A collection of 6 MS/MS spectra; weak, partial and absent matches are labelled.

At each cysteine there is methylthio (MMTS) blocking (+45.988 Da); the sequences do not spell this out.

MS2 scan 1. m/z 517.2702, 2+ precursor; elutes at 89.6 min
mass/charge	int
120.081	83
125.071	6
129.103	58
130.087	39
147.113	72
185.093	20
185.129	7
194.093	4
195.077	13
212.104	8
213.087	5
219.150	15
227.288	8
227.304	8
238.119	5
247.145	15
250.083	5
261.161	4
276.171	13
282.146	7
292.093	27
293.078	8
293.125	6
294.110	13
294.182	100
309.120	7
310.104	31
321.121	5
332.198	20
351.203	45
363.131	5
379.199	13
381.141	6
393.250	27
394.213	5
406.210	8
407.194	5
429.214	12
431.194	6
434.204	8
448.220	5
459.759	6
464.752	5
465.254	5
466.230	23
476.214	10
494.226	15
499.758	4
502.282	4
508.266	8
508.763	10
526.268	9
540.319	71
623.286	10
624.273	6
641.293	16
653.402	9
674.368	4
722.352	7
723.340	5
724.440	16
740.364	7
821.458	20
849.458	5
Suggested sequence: DPN[-17.0265]AIFVFK [good, 90%]
Mods: ammonia loss on N3
Explained intensity: 83%
Observed mass: 1032.526 Da
Peaks accounted for: [(120.081, "imm. F"), (129.103, "y1-H2O+"), (130.087, "y1-NH3+"), (147.113, "y1+"), (185.093, "a2+"), (185.129, "AI internal"), (195.077, "b2-H2O+"), (213.087, "b2+"), (219.150, "FV-CO internal"), (247.145, "FV internal"), (261.161, "IF internal"), (276.171, "y2-H2O+"), (282.146, "N[-17.0265]AI internal"), (292.093, "b3-H2O+"), (293.078, "b3-NH3+"), (294.182, "y2+"), (310.104, "b3+"), (332.198, "AIF internal"), (363.131, "b4-H2O+"), (379.199, "PN[-17.0265]AI internal"), (381.141, "b4+"), (393.250, "y3+"), (394.213, "FVF internal"), (429.214, "N[-17.0265]AIF internal"), (459.759, "y8++"), (466.230, "a5+"), (476.214, "b5-H2O+"), (494.226, "b5+"), (508.266, "precursor-H2O++"), (508.763, "precursor-NH3++"), (526.268, "PN[-17.0265]AIF internal"), (540.319, "y4+"), (623.286, "b6-H2O+"), (624.273, "b6-NH3+"), (641.293, "b6+"), (653.402, "y5+"), (722.352, "b7-H2O+"), (723.340, "b7-NH3+"), (724.440, "y6+"), (740.364, "b7+"), (821.458, "y7+")]

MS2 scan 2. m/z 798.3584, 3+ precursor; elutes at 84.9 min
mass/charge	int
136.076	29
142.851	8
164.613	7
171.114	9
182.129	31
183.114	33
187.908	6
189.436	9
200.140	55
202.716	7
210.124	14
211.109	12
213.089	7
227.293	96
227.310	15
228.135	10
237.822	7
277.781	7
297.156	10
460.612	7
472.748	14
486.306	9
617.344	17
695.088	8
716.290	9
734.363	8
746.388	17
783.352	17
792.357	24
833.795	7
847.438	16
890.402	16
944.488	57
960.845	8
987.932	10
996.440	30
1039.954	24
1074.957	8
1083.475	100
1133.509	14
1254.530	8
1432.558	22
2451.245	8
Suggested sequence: QVSSPDVDYSYGEPTEMLTPR, carrying a sodium ion in place of a proton (+21.982 Da) at an undetermined site [good, 90%]
Organism: Arabidopsis thaliana
Observed mass: 2392.053 Da
Peaks accounted for: [(136.076, "imm. Y"), (200.140, "a2+"), (210.124, "b2-H2O+"), (211.109, "b2-NH3+"), (213.089, "PD internal"), (228.135, "b2+"), (297.156, "b3-H2O+"), (472.748, "y8++"), (486.306, "y4+"), (617.344, "y5+"), (746.388, "y6+"), (783.352, "y13++"), (792.357, "precursor-H2O+++"), (847.438, "y7+"), (890.402, "y15++"), (944.488, "y8+"), (987.932, "y17-NH3++"), (996.440, "y17++"), (1039.954, "y18++"), (1074.957, "y19-NH3++"), (1083.475, "y19++"), (1432.558, "b13-NH3+")]

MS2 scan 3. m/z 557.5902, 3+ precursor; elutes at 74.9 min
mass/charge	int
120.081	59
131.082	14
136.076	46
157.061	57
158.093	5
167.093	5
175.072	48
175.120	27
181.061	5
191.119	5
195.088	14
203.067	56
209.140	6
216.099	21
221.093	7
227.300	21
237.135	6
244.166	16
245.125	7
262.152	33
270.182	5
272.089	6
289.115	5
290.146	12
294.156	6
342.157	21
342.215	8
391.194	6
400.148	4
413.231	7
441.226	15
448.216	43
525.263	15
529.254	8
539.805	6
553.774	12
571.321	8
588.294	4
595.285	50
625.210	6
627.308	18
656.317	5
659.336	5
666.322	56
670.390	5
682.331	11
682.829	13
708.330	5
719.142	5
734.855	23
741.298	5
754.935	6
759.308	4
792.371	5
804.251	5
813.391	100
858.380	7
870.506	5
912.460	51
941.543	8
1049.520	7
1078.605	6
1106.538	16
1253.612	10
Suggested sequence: SDSQFGHVFAFGESR [firm, 99%]
Mods: none
Explained intensity: 73%
Observed mass: 1669.749 Da
Peaks accounted for: [(120.081, "imm. F"), (158.093, "y1-NH3+"), (167.093, "GH-CO internal"), (175.072, "a2+"), (175.120, "y1+"), (195.088, "GH internal"), (203.067, "b2+"), (209.140, "HV-CO internal"), (216.099, "y4-NH3++"), (237.135, "HV internal"), (245.125, "y2-NH3+"), (262.152, "y2+"), (272.089, "b3-H2O+"), (294.156, "GHV internal"), (342.157, "FGH internal"), (391.194, "y3+"), (400.148, "b4-H2O+"), (441.226, "FGHV internal"), (448.216, "y4+"), (525.263, "y9++"), (553.774, "y10++"), (595.285, "y5+"), (627.308, "y11++"), (666.322, "y6+"), (682.331, "y12-H2O++"), (682.829, "y12-NH3++"), (734.855, "y13++"), (741.298, "b7-H2O+"), (759.308, "b7+"), (792.371, "y14++"), (813.391, "y7+"), (858.380, "b8+"), (912.460, "y8+"), (1049.520, "y9+"), (1106.538, "y10+"), (1253.612, "y11+")]

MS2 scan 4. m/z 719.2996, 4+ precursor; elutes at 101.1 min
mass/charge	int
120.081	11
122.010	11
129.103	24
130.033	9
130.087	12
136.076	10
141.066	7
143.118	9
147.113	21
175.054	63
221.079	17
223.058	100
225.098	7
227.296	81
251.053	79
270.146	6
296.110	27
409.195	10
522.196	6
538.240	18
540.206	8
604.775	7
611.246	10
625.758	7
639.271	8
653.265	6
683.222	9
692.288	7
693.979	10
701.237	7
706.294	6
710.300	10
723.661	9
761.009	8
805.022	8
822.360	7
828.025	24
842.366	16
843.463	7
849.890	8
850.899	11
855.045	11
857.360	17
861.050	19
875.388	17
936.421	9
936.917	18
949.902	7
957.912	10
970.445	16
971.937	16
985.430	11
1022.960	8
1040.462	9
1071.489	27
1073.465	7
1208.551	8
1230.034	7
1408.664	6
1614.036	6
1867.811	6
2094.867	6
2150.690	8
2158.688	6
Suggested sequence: no peptide assigned
Observed mass: 2873.169 Da

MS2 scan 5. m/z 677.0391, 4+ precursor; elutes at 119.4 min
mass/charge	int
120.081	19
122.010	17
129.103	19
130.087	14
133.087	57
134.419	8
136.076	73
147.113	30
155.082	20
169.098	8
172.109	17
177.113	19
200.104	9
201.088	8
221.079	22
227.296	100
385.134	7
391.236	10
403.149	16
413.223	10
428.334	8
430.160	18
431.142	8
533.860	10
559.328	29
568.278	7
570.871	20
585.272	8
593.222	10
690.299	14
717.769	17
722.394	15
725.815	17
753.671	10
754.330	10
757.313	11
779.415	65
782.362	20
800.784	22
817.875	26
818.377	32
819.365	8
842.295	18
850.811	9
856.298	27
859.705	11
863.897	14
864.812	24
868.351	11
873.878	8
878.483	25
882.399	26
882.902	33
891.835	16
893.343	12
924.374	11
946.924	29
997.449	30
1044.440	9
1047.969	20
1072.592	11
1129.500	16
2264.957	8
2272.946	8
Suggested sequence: unidentified
Observed mass: 2704.127 Da

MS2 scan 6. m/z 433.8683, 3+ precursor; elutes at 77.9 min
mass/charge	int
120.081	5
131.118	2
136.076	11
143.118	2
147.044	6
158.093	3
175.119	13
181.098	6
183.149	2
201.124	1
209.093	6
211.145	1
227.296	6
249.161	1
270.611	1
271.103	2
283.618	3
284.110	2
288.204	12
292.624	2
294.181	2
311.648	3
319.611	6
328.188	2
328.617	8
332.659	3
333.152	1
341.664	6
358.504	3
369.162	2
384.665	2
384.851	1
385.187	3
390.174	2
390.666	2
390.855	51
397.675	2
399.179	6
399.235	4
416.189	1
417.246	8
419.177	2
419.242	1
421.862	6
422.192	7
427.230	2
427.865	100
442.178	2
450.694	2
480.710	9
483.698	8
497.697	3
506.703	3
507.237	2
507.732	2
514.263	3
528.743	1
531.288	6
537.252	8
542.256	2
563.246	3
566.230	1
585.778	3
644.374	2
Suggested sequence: EPLYDINELR + a calcium ion in place of two protons (+37.947 Da) (site open) [good, 90%]
Observed mass: 1298.583 Da
Peaks accounted for: [(136.076, "imm. Y"), (158.093, "y1-NH3+"), (175.119, "y1+"), (183.149, "PL-CO internal"), (209.093, "b2-H2O+"), (211.145, "PL internal"), (288.204, "y2+"), (358.504, "y8+++"), (390.174, "y6-H2O++"), (390.666, "y6-NH3++"), (390.855, "y9+++"), (399.179, "y6++"), (399.235, "y3-H2O+"), (417.246, "y3+"), (427.865, "precursor-H2O+++"), (480.710, "y7++"), (514.263, "y4-NH3+"), (528.743, "y8-NH3++"), (531.288, "y4+"), (537.252, "y8++"), (585.778, "y9++"), (644.374, "y5+")]

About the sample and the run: The material is from Arabidopsis thaliana. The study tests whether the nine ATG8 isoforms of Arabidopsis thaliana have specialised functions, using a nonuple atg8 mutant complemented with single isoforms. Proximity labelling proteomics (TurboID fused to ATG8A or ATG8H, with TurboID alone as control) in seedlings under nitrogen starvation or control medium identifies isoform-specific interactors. Proteolysis: trypsin. Instrument and fragmentation method: Orbitrap Exploris 480, HCD.